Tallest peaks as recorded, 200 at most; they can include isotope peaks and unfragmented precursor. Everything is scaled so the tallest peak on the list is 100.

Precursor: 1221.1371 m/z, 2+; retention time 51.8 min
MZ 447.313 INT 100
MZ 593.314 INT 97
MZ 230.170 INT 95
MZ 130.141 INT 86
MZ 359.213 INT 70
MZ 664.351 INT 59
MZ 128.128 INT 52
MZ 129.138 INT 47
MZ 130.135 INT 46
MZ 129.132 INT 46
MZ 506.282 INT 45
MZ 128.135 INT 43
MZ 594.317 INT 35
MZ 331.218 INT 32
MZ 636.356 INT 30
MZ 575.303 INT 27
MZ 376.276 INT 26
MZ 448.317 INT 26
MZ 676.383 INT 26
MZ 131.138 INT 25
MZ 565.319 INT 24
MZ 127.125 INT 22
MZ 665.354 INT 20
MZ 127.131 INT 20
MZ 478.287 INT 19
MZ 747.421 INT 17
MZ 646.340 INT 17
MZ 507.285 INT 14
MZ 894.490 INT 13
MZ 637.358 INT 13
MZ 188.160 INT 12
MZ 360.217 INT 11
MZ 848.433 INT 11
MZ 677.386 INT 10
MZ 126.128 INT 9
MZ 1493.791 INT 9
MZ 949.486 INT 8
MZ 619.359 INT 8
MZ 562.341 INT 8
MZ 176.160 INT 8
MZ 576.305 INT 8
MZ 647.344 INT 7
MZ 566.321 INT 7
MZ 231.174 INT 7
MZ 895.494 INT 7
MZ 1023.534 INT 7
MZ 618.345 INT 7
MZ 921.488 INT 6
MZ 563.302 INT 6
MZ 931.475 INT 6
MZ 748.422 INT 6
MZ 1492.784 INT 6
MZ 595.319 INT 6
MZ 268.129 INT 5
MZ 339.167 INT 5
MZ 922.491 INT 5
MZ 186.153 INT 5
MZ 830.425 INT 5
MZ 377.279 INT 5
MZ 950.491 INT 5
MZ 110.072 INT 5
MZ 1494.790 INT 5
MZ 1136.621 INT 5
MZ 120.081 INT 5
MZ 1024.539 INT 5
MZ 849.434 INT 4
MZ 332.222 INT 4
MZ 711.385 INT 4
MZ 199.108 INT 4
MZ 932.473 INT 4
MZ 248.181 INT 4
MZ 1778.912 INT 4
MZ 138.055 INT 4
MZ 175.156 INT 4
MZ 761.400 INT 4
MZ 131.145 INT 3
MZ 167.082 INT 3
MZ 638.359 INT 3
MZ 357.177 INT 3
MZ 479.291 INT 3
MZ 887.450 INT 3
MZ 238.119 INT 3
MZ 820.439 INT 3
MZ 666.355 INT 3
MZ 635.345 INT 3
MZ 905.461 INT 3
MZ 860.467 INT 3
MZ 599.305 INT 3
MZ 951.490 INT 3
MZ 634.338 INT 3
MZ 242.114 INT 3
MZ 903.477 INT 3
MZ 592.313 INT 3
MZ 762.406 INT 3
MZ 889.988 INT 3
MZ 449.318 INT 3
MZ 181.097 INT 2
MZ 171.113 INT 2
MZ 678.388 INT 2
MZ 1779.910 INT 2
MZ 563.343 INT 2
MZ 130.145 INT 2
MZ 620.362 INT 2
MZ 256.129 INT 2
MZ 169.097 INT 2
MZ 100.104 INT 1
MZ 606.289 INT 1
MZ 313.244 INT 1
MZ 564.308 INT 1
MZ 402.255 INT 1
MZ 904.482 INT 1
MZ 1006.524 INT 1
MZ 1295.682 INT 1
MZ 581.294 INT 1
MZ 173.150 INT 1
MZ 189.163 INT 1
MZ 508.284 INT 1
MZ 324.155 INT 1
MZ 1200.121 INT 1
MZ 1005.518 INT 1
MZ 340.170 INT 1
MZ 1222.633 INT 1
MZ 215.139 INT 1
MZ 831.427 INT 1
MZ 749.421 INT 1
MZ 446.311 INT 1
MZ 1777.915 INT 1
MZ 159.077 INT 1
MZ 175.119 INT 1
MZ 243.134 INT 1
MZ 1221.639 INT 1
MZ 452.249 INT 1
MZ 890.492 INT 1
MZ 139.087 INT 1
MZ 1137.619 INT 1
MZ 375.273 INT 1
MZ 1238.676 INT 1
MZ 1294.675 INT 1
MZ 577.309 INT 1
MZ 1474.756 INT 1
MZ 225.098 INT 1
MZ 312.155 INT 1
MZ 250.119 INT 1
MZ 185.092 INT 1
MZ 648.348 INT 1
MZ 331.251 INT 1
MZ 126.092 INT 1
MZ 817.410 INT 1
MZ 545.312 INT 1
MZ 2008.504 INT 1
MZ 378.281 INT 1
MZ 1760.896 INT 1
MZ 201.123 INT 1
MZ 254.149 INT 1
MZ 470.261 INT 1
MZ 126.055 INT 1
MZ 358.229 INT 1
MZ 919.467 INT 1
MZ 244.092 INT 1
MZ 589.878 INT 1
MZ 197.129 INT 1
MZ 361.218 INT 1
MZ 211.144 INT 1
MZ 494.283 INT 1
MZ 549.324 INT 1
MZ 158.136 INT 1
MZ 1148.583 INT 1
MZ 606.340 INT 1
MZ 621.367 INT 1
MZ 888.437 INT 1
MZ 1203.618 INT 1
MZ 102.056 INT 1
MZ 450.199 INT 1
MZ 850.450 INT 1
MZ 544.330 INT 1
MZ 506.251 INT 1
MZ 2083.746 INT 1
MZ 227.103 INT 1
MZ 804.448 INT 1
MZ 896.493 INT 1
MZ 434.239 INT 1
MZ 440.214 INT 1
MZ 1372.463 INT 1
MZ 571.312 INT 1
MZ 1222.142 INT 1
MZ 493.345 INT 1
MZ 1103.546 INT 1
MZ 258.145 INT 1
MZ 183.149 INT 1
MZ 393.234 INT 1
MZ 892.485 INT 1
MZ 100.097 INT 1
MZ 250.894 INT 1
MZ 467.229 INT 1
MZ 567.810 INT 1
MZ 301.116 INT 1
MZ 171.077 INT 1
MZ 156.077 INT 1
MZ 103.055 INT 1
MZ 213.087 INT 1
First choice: [+229.1629]-EFSAPSTPTGTLEFAGGDAK[+229.1629]
Conf.: 99%
Calculated monoisotopic mass: 2440.2528 Da | Precursor error: +2.8 ppm | Explained intensity: 90% | Backbone bonds with an ion: 17 of 19 | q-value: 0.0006 | Protein match: AHNAK nucleoprotein (Ahnak, E9Q616) | Residues: 5561-5580 | Order not shown by the fragments: P8-T9, G10-T11
Ion assignments:
102.056	Imm-E
120.081	Imm-F
126.128	tag reporter
127.125	tag reporter
127.131	tag reporter
128.128	tag reporter
128.135	tag reporter
129.132	tag reporter
129.138	tag reporter
130.135	tag reporter
130.141	tag reporter
130.145	tag reporter
131.138	tag reporter
131.145	tag reporter
159.077	int SA
167.082	int PS-H2O
169.097	int AP
171.113	int TP-CO
181.097	int TP-H2O
185.092	int PS
197.129	int TL-H2O
199.108	int TP
215.139	int TL
230.170	whole tag
231.174	whole tag M+1
238.119	int SAP-H2O
243.134	int LE
244.092	int GDA
256.129	int SAP
301.116	int AGGD
331.218	a1
332.222	a1 M+1
357.177	int APST
359.213	b1
360.217	b1 M+1
361.218	b1 M+2
376.276	y1
377.279	y1 M+1
378.281	y1 M+2
447.313	y2
448.317	y2 M+1
449.318	y2 M+2
470.261	int PTGTL
478.287	a2
479.291	a2 M+1
506.282	b2
507.285	b2 M+1
508.284	b2 M+2
544.330	y3-H2O
545.312	y3-NH3
562.341	y3
563.343	y3 M+1
565.319	a3
566.321	a3 M+1
575.303	b3-H2O
576.305	b3-H2O M+1
577.309	b3-H2O M+2
593.314	b3
594.317	b3 M+1
595.319	b3 M+2
599.305	int PTGTLE
619.359	y4
620.362	y4 M+1
621.367	y4 M+2
636.356	a4
637.358	a4 M+1
638.359	a4 M+2
646.340	b4-H2O
647.344	b4-H2O M+1
648.348	b4-H2O M+2
664.351	b4
665.354	b4 M+1
666.355	b4 M+2
676.383	y5
677.386	y5 M+1
678.388	y5 M+2
747.421	y6
748.422	y6 M+1
749.421	y6 M+2
761.400	b5
762.406	b5 M+1
820.439	a6
830.425	b6-H2O
831.427	b6-H2O M+1
848.433	b6
849.434	b6 M+1
894.490	y7
895.494	y7 M+1
896.493	y7 M+2
921.488	a7
922.491	a7 M+1
931.475	b7-H2O
932.473	b7-H2O M+1
949.486	b7
950.491	b7 M+1
951.490	b7 M+2
1005.518	y8-H2O
1006.524	y8-H2O M+1
1023.534	y8
1024.539	y8 M+1
1136.621	y9
1137.619	y9 M+1
1294.675	y11
1295.682	y11 M+1
1492.784	y13
1493.791	y13 M+1
1494.790	y13 M+2
1760.896	y16-NH3
1777.915	y16

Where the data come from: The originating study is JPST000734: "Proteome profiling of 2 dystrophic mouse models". The sample was prepared from Mus musculus. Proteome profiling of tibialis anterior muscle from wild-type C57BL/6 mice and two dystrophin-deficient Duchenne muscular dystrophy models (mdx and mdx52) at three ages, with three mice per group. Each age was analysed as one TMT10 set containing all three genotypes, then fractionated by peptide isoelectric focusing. Sample details: strain: C57BL/6 background; material: tibialis anterior muscle; health: mixed: healthy and Duchenne muscular dystrophy models; time: 16 weeks of age; multiplexed genotypes: wild type, mdx, mdx52 (3 mice each); fraction: IEF fraction 24. Peptides were generated by digestion with trypsin. Tandem mass spectra were obtained on Q Exactive by means of HCD fragmentation.